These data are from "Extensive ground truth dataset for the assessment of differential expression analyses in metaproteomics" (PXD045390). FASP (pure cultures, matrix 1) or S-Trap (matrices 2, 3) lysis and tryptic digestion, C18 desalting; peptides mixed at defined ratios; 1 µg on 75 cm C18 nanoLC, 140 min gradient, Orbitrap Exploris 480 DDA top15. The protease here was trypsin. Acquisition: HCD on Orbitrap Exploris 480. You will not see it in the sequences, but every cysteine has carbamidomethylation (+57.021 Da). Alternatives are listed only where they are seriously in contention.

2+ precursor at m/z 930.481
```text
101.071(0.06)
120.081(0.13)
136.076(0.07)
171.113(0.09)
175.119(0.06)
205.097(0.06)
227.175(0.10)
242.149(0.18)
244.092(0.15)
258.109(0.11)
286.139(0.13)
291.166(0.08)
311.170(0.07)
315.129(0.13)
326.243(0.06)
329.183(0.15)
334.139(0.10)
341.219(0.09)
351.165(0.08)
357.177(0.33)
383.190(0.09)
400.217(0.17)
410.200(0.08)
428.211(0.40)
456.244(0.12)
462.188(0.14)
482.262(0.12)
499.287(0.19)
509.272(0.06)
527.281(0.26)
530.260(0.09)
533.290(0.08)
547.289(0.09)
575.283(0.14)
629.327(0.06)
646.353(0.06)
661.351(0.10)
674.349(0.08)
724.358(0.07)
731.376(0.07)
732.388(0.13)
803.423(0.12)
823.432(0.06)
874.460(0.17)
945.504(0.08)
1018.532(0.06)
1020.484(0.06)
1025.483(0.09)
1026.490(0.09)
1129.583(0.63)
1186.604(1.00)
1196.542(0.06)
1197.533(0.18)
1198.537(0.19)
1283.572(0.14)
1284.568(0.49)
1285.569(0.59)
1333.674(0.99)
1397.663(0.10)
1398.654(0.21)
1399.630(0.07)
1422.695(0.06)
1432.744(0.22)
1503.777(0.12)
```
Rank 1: ADGLAVFGPSAAAAQLEGSK - 0.99
Elemental formula: C81H130N22O28; Calculated mass: 1858.9425 Da; Cleavages seen: 13 of 19; Observed mass: 1858.947 Da; Order not shown by the fragments: A1-G3, P9-S10, L16-E17, G18-K20
Fragment ions: 101.071 [immonium Q], 120.081 [immonium F], 171.113 [GL internal], 205.097 [FG internal], 242.149 [QL internal], 244.092 [b3], 286.139 [DGL internal], 291.166 [y3], 329.183 [a4], 341.219 [GLAV internal], 357.177 [b4], 400.217 [a5], 410.200 [b5-H2O], 428.211 [b5], 499.287 [a6], 509.272 [b6-H2O], 527.281 [b6], 533.290 [y5], 646.353 [a7], 661.351 [y6], 674.349 [b7], 731.376 [b8], 732.388 [y7], 803.423 [y8], 874.460 [y9], 945.504 [y10], 1129.583 [y12], 1186.604 [y13], 1333.674 [y14], 1432.744 [y15], 1503.777 [y16]